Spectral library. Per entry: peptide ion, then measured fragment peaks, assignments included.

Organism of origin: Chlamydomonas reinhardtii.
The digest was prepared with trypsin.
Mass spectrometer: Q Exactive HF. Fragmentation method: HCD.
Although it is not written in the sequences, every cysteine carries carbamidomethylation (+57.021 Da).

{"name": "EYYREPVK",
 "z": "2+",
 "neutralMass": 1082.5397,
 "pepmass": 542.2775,
 "productMz": [102.055, 110.072, 112.087, 115.087, 120.081, 129.102, 130.086, 136.076, 143.082, 143.118, 147.113, 157.134, 158.092, 169.133, 173.129, 175.119, 185.129, 186.088, 197.128, 199.180, 214.119, 226.119, 229.130, 246.181, 247.108, 256.166, 265.118, 271.176, 272.172, 284.197, 286.151, 293.112, 297.637, 298.213, 303.146, 342.213, 343.234, 383.203, 430.173, 449.212, 454.271, 477.753, 489.276, 489.777, 525.242, 526.336, 533.272, 546.267, 594.266, 612.277, 628.376, 663.349, 695.313, 713.326, 723.310, 741.319, 774.417, 791.442, 838.370, 891.437, 909.445, 919.433, 937.443, 954.475],
 "rel_int": [0.292, 0.098, 0.070, 0.112, 0.061, 0.770, 0.904, 0.673, 0.068, 0.057, 1.000, 0.048, 0.159, 0.152, 0.051, 0.613, 0.148, 0.051, 0.096, 0.124, 0.077, 0.058, 0.079, 0.072, 0.276, 0.140, 0.593, 0.104, 0.235, 0.081, 0.139, 0.083, 0.097, 0.068, 0.066, 0.159, 0.191, 0.087, 0.048, 0.065, 0.060, 0.122, 0.055, 0.072, 0.091, 0.094, 0.285, 0.052, 0.239, 0.148, 0.076, 0.048, 0.081, 0.139, 0.335, 0.368, 0.058, 0.312, 0.116, 0.209, 0.465, 0.136, 0.295, 0.233],
 "ann": ["a_1", "", "Imm-R-NH3", "", "", "y_1-H2O", "y_1-NH3", "Imm-Y", "", "", "y_1", "", "", "int. PV-CO", "", "", "", "", "int. PV", "", "", "", "", "y_2", "", "", "a_2", "", "", "", "int. RE", "b_2", "b_4-H2O(2+)", "", "", "", "y_3", "int. REP", "", "int. YRE", "y_4-H2O", "y_7(2+)", "", "", "", "", "precursor-H2O(2+)", "int. YREP", "b_4-H2O", "b_4", "y_5", "", "", "a_5", "b_5-H2O", "b_5", "y_6-NH3", "y_6", "b_6", "", "a_7", "b_7-H2O", "b_7", ""]}
Reliability: firm

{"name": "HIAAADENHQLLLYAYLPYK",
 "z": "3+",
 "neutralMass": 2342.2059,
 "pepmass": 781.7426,
 "productMz": [110.072, 120.081, 129.102, 130.086, 136.076, 138.066, 147.101, 147.113, 159.092, 167.093, 178.134, 187.144, 199.181, 200.139, 206.129, 223.155, 227.175, 228.134, 229.155, 233.128, 251.150, 260.197, 261.123, 297.157, 304.177, 310.176, 322.187, 348.192, 373.282, 389.218, 407.229, 480.220, 488.734, 504.240, 520.314, 544.250, 579.291, 600.791, 603.310, 657.334, 683.382, 709.290, 713.876, 754.417, 795.407, 822.377, 830.925, 837.349, 904.416, 917.475, 950.432, 961.507, 962.508, 1003.487, 1030.558, 1047.038, 1047.537, 1063.512, 1104.536, 1143.649, 1176.600, 1251.612, 1256.729, 1338.635],
 "rel_int": [0.949, 0.071, 0.145, 0.150, 0.249, 0.086, 0.085, 0.289, 0.081, 0.060, 0.118, 0.047, 0.120, 0.194, 0.041, 1.000, 0.066, 0.087, 0.042, 0.222, 0.594, 0.076, 0.154, 0.040, 0.110, 0.156, 0.054, 0.051, 0.040, 0.057, 0.824, 0.081, 0.102, 0.048, 0.119, 0.258, 0.048, 0.221, 0.056, 0.202, 0.039, 0.052, 0.149, 0.055, 0.082, 0.104, 0.080, 0.098, 0.099, 0.073, 0.068, 0.048, 0.055, 0.045, 0.068, 0.047, 0.073, 0.068, 0.059, 0.062, 0.068, 0.041, 0.050, 0.094],
 "ann": ["Imm-H", "", "y_1-H2O", "y_1-NH3", "Imm-Y", "", "", "y_1", "", "", "", "", "int. LL-CO", "", "", "a_2", "int. LL", "", "", "int. PY-CO", "b_2", "", "int. PY", "", "b_3-H2O", "y_2", "b_3", "int. LYA", "", "y_3-H2O", "y_3", "b_9(2+)", "", "", "y_4", "b_10(2+)", "b_6", "b_11(2+)", "", "b_12(2+)", "y_5", "", "b_13(2+)", "y_6", "b_14(2+)", "b_8", "b_15(2+)", "", "", "y_7", "", "", "", "", "y_8", "y_18(2+)", "y_18(2+) M+1", "", "", "y_9", "", "", "y_10", ""]}
Reliability: firm

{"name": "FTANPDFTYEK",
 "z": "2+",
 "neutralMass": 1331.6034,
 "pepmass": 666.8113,
 "productMz": [101.072, 115.087, 120.081, 129.102, 130.086, 131.082, 136.076, 141.066, 143.082, 145.097, 147.113, 155.081, 159.077, 167.055, 173.092, 176.107, 185.092, 186.089, 200.103, 212.103, 213.087, 217.097, 221.128, 230.114, 231.113, 249.123, 258.146, 271.139, 273.155, 276.156, 283.140, 287.134, 301.150, 302.149, 318.178, 341.147, 347.229, 355.069, 359.028, 360.156, 411.195, 429.209, 439.219, 441.199, 443.193, 450.211, 461.199, 462.257, 507.781, 540.268, 575.340, 676.388, 687.336, 787.422, 802.359, 805.429, 899.414, 904.497, 1013.456, 1014.514, 1015.531, 1032.558, 1084.491, 1103.592],
 "rel_int": [0.102, 0.065, 1.000, 0.142, 0.120, 0.099, 0.090, 0.073, 0.077, 0.088, 0.228, 0.060, 0.765, 0.087, 0.084, 0.684, 0.149, 0.131, 0.240, 0.117, 0.132, 0.054, 0.605, 0.921, 0.690, 0.309, 0.089, 0.083, 0.084, 0.078, 0.069, 0.068, 0.190, 0.271, 0.077, 0.060, 0.207, 0.058, 0.330, 0.110, 0.061, 0.088, 0.167, 0.054, 0.103, 0.150, 0.071, 0.155, 0.071, 0.169, 0.078, 0.180, 0.217, 0.082, 0.078, 0.398, 0.535, 0.412, 0.102, 0.063, 0.152, 0.167, 0.163, 0.125],
 "ann": ["", "", "Imm-F", "y_1-H2O", "y_1-NH3", "", "Imm-Y", "", "", "int. TA-CO", "y_1", "int. TA-H2O", "", "", "int. TA", "", "int. PD-CO", "int. AN", "", "int. NP", "int. PD", "", "a_2", "", "b_2-H2O", "b_2", "y_2-H2O", "", "", "y_2", "int. ANP", "int. TAN", "", "b_3-H2O", "", "", "", "", "", "int. PDF", "", "", "y_3", "", "", "y_7(2+)", "int. PDFT", "", "", "y_4", "", "", "y_5", "", "y_6", "", "y_7", "", "y_8", "", "", "", "y_9", ""]}
Reliability: firm